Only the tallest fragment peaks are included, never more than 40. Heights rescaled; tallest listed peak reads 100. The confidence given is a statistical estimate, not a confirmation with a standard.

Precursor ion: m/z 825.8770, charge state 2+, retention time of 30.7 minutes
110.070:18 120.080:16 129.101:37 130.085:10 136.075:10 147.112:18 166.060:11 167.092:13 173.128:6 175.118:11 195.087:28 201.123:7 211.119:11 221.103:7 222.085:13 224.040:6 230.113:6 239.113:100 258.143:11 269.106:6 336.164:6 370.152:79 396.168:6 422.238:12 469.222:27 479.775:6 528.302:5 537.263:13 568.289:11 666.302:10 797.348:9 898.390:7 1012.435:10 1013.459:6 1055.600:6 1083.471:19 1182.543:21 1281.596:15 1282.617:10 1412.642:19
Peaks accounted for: imm. H 110.070, imm. F 120.080, y(1)-H2O 129.101, y(1)-NH3 130.085, y(1) 147.112, a(2) 211.119, b(2)-H2O 221.103, b(2) 239.113, y(2)-NH3 258.143, int(HM) 269.106, b(3) 370.152, y(3) 422.238, b(4) 469.222, y(4) 537.263, b(5) 568.289, y(5) 666.302, y(6) 797.348, y(7) 898.390, y(8) 1012.435, y(9) 1083.471, y(10) 1182.543, y(11) 1281.596, y(12) 1412.642
ID: THMVVANTMEDFQK (very high, 99%)
Molecular formula: C70H111N19O23S2 | Calculated mass: 1649.7542 Da | Mass error: -8.9 ppm | Share of listed intensity explained: 76% | Measured neutral mass: 1649.739 Da

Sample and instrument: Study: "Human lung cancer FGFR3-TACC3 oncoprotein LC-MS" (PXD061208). In terms of species, the sample is from Homo sapiens. The sample: strain: A549; material: cell lysate immunoprecipitate; extract: anti-FLAG immunoprecipitation. Protease used: trypsin. Acquisition details: instrument Orbitrap Exploris 480, fragmentation HCD.